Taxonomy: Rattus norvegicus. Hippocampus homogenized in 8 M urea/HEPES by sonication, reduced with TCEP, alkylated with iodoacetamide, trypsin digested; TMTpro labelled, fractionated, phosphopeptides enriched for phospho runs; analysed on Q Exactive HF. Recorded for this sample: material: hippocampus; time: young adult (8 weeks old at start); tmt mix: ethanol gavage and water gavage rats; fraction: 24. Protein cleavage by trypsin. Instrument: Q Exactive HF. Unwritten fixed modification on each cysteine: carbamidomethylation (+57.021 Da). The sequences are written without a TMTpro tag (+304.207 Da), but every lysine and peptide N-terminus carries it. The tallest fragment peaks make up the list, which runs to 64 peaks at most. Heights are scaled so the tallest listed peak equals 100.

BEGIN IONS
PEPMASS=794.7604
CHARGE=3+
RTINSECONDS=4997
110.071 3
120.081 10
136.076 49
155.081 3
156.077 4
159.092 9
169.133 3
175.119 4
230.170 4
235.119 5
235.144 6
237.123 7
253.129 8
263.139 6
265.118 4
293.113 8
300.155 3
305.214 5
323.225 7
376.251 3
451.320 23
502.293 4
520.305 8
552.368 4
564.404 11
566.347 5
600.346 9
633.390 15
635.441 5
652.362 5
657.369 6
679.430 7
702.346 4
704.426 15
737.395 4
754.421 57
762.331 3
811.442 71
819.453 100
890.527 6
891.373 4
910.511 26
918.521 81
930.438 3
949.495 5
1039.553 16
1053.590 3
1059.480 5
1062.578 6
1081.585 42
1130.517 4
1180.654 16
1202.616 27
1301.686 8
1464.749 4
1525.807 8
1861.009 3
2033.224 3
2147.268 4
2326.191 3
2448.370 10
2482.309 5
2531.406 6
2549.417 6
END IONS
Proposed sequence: AGSLADVYVYEVGPGPGGITR
Posterior probability: 99%
Competing matches: none close
Mods: only the fixed ones
Monoisotopic mass: 2381.2552 Da
Error: +1.8 ppm
Backbone bonds with an ion: 15 of 20
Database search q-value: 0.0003
Organism: Rattus norvegicus
Neutral mass: 2381.259 Da
Order not fixed by the main ion series: G2-S3, P16-T20
Identified fragments: 175.119 y1 +R | 600.346 y6 | 657.369 y7 +G | 754.421 y8 +P | 811.442 y9 +G | 910.511 y10 +V | 1039.553 y11 +E | 1202.616 y12 +Y | 1301.686 y13 +V | 1464.749 y14 +Y | 376.251 b1 +A | 520.305 b3 +GS | 633.390 b4 +L | 704.426 b5 +A | 819.453 b6 +D | 918.521 b7 +V | 1081.585 b8 +Y | 1180.654 b9 +V | 737.395 y8-NH3 | 502.293 b3-H2O | 890.527 a7 | 1053.590 a8 | 155.081 GP internal | 235.144 VY-CO internal | 263.139 VY internal | 265.118 YE-CO internal | 293.113 YE internal | 300.155 LAD internal | 136.076 Imm-Y | 305.214 intact tag